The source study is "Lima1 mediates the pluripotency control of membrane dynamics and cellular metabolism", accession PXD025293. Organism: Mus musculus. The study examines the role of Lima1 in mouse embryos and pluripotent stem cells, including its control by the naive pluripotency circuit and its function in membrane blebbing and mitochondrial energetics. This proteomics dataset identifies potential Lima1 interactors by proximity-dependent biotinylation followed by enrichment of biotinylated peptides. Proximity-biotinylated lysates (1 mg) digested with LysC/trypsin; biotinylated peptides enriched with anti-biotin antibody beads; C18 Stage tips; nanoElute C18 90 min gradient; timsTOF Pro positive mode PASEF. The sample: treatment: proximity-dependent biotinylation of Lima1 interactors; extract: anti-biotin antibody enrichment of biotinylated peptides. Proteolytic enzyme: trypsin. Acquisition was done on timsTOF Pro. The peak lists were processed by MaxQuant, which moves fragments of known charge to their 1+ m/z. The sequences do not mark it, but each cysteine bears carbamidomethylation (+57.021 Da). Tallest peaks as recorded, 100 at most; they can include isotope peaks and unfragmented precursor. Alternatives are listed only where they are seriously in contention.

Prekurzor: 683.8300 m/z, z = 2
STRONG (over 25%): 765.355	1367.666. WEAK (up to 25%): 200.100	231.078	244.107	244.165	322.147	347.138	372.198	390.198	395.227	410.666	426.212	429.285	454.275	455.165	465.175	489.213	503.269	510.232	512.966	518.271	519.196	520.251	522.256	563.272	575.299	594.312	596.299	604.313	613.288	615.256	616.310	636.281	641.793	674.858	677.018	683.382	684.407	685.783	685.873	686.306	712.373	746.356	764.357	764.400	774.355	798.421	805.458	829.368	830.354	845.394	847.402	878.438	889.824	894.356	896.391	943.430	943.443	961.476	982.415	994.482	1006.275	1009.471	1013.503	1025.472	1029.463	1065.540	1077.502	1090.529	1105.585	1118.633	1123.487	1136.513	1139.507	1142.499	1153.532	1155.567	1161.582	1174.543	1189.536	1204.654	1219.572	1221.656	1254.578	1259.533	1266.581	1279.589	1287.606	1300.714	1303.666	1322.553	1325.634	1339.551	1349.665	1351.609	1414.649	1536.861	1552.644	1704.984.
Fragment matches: 244.165 = y2 | 522.256 = y4 | 765.355 = y6 | 878.438 = y7 | 1025.472 = y8 | 1153.532 = y9 | 489.213 = b5 | 845.394 = b8 | 1123.487 = b10 | 961.476 = y8-CH4SO | 1136.513 = y9-NH3 | 347.138 = int(AQM[+15.9949]) | 465.175 = int(WYD) | 520.251 = int(IGWY)
Proposed sequence: AAAQM[+15.9949]IGWYDPK - high
Mods: oxidation on M5
Precursor error: +4.9 ppm
Matched intensity: 25%
Cleavages seen: 6 of 11
Protein match: Arginine--tRNA ligase, cytoplasmic (Rars1, Q9D0I9)
Position in protein: 421-432
Organism: Mus musculus
Precursor neutral mass: 1365.645 Da